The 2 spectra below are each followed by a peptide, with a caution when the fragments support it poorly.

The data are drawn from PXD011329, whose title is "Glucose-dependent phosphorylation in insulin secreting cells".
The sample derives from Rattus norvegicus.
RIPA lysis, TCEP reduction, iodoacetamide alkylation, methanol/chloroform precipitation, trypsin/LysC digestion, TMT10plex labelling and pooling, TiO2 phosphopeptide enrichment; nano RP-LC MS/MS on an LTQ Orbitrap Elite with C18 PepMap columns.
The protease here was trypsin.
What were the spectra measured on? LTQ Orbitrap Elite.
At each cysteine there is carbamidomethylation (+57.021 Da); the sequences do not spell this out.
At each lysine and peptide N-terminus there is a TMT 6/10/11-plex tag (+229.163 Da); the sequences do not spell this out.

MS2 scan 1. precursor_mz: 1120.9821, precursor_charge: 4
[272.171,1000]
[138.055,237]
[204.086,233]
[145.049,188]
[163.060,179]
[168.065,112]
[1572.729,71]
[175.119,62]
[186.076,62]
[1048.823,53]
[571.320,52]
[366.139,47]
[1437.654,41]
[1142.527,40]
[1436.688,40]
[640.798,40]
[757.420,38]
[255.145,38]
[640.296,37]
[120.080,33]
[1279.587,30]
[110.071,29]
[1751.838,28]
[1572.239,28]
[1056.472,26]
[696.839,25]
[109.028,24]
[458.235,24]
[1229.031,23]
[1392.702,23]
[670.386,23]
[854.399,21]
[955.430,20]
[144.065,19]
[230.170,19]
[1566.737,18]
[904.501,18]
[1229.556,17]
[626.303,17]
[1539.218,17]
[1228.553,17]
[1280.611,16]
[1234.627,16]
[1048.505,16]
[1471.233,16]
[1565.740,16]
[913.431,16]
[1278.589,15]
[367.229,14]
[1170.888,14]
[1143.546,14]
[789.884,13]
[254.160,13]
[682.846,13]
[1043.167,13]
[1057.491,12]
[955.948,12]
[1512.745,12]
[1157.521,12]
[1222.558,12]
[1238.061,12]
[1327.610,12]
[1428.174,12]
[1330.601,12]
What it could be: unknown

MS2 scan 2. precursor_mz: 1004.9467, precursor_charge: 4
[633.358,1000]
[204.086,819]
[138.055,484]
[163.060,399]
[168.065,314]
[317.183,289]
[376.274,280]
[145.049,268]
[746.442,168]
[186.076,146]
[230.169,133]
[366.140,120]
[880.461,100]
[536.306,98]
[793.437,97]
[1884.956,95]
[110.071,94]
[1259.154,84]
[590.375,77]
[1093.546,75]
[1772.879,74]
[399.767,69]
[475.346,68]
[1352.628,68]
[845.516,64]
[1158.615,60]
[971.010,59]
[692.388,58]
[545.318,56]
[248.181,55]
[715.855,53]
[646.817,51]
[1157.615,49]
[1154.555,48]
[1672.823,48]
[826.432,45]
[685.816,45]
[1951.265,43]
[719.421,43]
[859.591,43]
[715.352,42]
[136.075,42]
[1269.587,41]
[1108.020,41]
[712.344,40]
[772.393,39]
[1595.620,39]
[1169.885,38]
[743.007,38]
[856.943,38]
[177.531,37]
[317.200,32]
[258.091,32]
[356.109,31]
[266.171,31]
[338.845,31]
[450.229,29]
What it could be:
1) SVEFTSCN[Glycan:HexNAc2Hex8]DTVVIPCK, strong
PTMs: an N-glycan of composition HexNAc2Hex8 on N8; Taxon: Rattus norvegicus; Stretches of unproven order: V2-E3, C7-N8, T10-V11
Peak annotations:
[633.358,1000] y(3)
[204.086,819] ox HexNAc
[138.055,484] ox HexNAc fragment
[163.060,399] ?
[168.065,314] ox HexNAc-2H2O
[317.183,289] y(3) 2+
[376.274,280] y(1)
[145.049,268] ?
[746.442,168] y(4)
[186.076,146] ox HexNAc-H2O
[230.169,133] intact tag
[366.140,120] ox HexHexNAc
[880.461,100] b(6)
[536.306,98] y(2)
[793.437,97] b(5)
[1884.956,95] ?
[110.071,94] ?
[1259.154,84] Y1 2+
[590.375,77] ?
[1093.546,75] ?
[1772.879,74] ?
[399.767,69] ?
[475.346,68] ?
[1352.628,68] ?
[845.516,64] y(5)
[1158.615,60] ?
[971.010,59] ?
[692.388,58] b(4)
[545.318,56] b(3)
[248.181,55] ?
[715.855,53] ?
[646.817,51] ?
[1157.615,49] Y0 2+
[1154.555,48] b(8)
[1672.823,48] ?
[826.432,45] ?
[685.816,45] ?
[1951.265,43] ?
[719.421,43] ?
[859.591,43] ?
[715.352,42] ?
[136.075,42] ?
[1269.587,41] b(9)
[1108.020,41] ?
[712.344,40] ?
[772.393,39] ?
[1595.620,39] ?
[1169.885,38] ?
[743.007,38] ?
[856.943,38] ?
[177.531,37] ?
[317.200,32] b(1)
[258.091,32] int PC
[356.109,31] ?
[266.171,31] ?
[338.845,31] ?
[450.229,29] ?